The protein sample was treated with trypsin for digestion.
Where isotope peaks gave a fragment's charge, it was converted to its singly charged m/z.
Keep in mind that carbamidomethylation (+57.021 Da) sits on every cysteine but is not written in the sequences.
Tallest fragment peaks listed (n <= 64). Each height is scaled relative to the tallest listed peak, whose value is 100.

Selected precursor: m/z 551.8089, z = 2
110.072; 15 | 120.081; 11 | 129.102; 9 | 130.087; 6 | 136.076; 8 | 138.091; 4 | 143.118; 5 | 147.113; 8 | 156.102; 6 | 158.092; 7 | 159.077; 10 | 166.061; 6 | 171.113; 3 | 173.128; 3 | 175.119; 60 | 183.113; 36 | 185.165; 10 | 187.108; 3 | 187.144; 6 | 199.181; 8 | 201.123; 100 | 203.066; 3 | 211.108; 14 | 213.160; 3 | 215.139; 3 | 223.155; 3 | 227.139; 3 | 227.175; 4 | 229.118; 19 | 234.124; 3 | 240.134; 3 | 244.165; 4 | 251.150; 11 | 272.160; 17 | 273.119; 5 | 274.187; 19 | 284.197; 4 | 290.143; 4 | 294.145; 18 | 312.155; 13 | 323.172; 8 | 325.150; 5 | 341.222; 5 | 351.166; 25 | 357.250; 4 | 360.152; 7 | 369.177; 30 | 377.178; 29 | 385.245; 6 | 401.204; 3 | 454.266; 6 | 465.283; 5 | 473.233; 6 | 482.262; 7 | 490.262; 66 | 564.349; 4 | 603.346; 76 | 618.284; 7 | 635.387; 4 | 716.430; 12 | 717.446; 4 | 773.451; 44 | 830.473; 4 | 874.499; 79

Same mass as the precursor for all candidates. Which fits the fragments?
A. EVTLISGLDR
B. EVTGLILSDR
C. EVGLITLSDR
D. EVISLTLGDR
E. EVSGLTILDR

It's B: EVTGLILSDR. Compare the matched b and y ions: 5 for A, 9 for B, 6 for C, 4 for D and 4 for E.

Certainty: 99%
Annotation:
* 143.118 = GL-CO internal
* 158.092 = y1-NH3+
* 159.077 = TG internal
* 171.113 = GL internal
* 175.119 = y1+
* 199.181 = LI-CO internal
* 201.123 = a2+
* 203.066 = SD internal
* 211.108 = b2-H2O+
* 227.175 = LI internal
* 229.118 = b2+
* 272.160 = TGL internal
* 273.119 = y2-NH3+
* 284.197 = GLI internal
* 290.143 = y2+
* 312.155 = b3-H2O+
* 360.152 = y3-NH3+
* 369.177 = b4-H2O+
* 377.178 = y3+
* 385.245 = TGLI internal
* 473.233 = y4-NH3+
* 482.262 = b5-H2O+
* 490.262 = y4+
* 603.346 = y5+
* 716.430 = y6+
* 773.451 = y7+
* 874.499 = y8+